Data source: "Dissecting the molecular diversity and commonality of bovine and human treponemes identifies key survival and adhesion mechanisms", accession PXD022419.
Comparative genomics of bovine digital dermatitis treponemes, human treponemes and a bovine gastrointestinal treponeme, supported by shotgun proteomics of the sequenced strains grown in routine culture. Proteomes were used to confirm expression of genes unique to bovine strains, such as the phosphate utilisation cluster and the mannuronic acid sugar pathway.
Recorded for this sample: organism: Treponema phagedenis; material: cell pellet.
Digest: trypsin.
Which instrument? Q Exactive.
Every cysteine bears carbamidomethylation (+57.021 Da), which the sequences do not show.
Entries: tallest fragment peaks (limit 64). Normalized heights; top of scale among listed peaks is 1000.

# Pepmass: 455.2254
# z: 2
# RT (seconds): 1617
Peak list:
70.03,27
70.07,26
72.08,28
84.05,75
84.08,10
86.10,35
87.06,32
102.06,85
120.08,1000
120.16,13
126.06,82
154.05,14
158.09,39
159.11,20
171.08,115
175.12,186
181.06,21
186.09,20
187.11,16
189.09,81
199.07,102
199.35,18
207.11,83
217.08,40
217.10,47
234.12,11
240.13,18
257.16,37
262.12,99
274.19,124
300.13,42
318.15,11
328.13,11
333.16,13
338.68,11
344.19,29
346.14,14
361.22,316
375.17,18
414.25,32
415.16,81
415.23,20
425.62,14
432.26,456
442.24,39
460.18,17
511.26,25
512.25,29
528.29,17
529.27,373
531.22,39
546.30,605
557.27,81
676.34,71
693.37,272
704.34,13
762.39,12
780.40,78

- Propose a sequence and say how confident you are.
  ESFNASVR
Estimated probability: 99%
Next best: none

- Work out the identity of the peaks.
  immonium F (120.08), y5 (546.30), y4 (432.26), y5-NH3 (529.27), y3 (361.22), y6 (693.37), y1 (175.12), y2 (274.19), b2-H2O (199.07), FN internal (262.12), a1 (102.06), a2 (189.09), y7 (780.40), immonium E-H2O (84.05), y6-NH3 (676.34), b2 (217.08), b5-H2O (531.22), y1-NH3 (158.09), y2-NH3 (257.16), immonium N (87.06), y4-H2O (414.25), y3-NH3 (344.19), immonium V (72.08), SV-CO internal (159.11), y4-NH3 (415.23), NA internal (186.09), b4-H2O (460.18), y5-H2O (528.29), SV internal (187.11), b3-H2O (346.14), FNA internal (333.16), y7-H2O (762.39), y6-NH3^2 (338.68), FN-CO internal (234.12)